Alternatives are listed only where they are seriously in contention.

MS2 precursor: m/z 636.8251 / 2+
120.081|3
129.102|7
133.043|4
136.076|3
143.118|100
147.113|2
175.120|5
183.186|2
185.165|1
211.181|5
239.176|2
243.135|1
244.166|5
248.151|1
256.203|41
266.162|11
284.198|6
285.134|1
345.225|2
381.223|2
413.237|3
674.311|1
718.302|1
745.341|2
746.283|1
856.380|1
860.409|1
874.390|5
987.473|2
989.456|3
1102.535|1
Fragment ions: immonium F (120.081), immonium C(cam) (133.043), a(1)+ (143.118), int(LE) (243.135), y(2)+ (244.166), a(2)+ (256.203), int(HK) (266.162), b(2)+ (284.198), int(FH) (285.134), y(3)+ (381.223), b(3)+ (413.237), b(6)+ (745.341), y(7)+ (860.409), y(8)+ (989.456), y(9)+ (1102.535)
Best match: (+57.02)-LLEAC(+57.02)TFHKP
Estimated confidence: 0.75
Other candidates: anything else 0.25

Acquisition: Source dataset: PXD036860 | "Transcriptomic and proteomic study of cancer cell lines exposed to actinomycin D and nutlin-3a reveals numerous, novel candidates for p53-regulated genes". The sample originates from Homo sapiens. Recorded for this sample: strain: A549; time: 48 h; medium: DMEM + 10% FBS 24 h, then serum-free DMEM 24 h. The enzyme used for digestion was trypsin. The measurements used Q Exactive as the mass spectrometer and HCD for fragmentation.